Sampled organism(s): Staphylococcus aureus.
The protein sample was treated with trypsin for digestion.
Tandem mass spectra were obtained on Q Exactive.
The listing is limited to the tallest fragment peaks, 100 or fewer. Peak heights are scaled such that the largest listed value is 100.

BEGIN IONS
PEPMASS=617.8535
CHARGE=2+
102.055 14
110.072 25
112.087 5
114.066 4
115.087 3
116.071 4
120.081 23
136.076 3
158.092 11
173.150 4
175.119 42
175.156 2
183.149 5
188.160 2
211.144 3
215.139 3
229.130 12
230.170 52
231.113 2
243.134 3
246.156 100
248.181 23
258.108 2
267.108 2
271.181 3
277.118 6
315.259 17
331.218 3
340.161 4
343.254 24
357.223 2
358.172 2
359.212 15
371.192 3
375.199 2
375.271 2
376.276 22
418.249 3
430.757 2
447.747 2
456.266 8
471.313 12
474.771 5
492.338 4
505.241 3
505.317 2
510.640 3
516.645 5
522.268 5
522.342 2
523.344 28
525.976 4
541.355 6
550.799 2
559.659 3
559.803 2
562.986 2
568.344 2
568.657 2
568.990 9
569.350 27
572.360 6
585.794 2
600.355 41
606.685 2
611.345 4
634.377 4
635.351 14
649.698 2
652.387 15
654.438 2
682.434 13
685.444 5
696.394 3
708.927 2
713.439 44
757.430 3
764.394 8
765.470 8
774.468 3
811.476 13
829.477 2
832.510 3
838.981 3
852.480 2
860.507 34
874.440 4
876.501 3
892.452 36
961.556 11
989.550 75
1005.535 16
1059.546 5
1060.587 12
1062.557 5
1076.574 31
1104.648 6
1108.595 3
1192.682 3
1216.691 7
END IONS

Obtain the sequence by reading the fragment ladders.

The neutral mass is 1233.692 Da for the 2+ precursor at m/z 617.8535.

y ions: C-terminus first, starting mass water plus a proton (19.018):
y1 175.119: +156.101 = R
y2 246.156: +71.037 = A
y3 375.199: +129.043 = E
y4 522.268: +147.069 = F
y5 635.351: +113.083 = L/I
y6 764.394: +129.043 = E
y7 892.452: +128.058 = Q
From the last y ion to the intact peptide (MH+): 342.25 = L/I with the terminal +229.16

Reading from the N-terminal end, the b series starts at a proton (1.007):
b1 343.254: +342.247 = L/I with the terminal +229.16
b2 471.313: +128.059 = Q
b3 600.355: +129.042 = E
b4 713.439: +113.084 = L/I
b5 860.507: +147.068 = F
b6 989.550: +129.043 = E
b7 1060.587: +71.037 = A
From the last b ion up to MH+ less water: 156.10 = R

With a calculated mass of 1233.692 Da, (tmt)-IQEIFEAR is the matched peptide. These steps cannot tell L from I.

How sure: very high, 99%
Ion assignments: imm. E 102.06 | imm. R-NH3 112.09 | imm. F 120.08 | y1-NH3 158.09 | y1 175.12 | internal-EI-CO 215.14 | y2-NH3 229.13 | intact tag 230.17 | internal-EI 243.13 | y2 246.16 | internal-QE 258.11 | internal-FE 277.12 | a1 315.26 | b1 343.25 | y3-NH3 358.17 | internal-QEI 371.19 | y3 375.20 | b2 471.31 | y4-NH3 505.24 | y4 522.27 | a3 572.36 | b3 600.36 | y5 635.35 | a4 685.44 | b4 713.44 | y6 764.39 | a5 832.51 | b5 860.51 | y7-H2O 874.44 | y7 892.45 | a6 961.56 | b6 989.55 | b7 1060.59